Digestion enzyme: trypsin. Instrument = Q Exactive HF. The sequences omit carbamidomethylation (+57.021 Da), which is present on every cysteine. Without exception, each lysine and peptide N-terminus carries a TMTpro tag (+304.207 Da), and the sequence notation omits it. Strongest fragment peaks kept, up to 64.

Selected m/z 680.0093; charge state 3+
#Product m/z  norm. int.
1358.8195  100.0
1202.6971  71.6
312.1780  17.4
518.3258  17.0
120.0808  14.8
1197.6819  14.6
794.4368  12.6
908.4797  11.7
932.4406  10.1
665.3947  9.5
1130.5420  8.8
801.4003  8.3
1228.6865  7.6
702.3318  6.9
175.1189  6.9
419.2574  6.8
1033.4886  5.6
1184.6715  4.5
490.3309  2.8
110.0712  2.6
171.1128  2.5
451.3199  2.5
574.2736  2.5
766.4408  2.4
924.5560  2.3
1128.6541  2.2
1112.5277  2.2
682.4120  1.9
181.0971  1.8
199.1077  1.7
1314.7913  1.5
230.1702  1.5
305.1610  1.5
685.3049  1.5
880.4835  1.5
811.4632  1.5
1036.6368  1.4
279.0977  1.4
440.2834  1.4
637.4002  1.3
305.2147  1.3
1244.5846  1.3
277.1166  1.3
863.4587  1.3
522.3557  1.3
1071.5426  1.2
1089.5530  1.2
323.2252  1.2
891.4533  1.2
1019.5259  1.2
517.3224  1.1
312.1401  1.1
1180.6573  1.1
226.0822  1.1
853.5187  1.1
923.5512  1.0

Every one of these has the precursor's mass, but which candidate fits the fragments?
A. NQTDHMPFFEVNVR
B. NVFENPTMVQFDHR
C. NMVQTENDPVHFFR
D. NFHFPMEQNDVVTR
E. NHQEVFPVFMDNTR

Selected: B, NVFENPTMVQFDHR.

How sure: 0.99
Identified fragments:
H immonium 110.0712
F immonium 120.0808
y1 175.1189
tag ion 305.2147
y2 312.1780
b1 419.2574
a2 490.3309
b2 518.3258
y4 574.2736
a3 637.4002
b3 665.3947
y5-NH3 685.3049
y5 702.3318
a4 766.4408
b4 794.4368
y6 801.4003
a5 880.4835
b5-NH3 891.4533
b5 908.4797
y7 932.4406
y8 1033.4886
b7-NH3 1089.5530
y9-H2O 1112.5277
y9 1130.5420
y10 1244.5846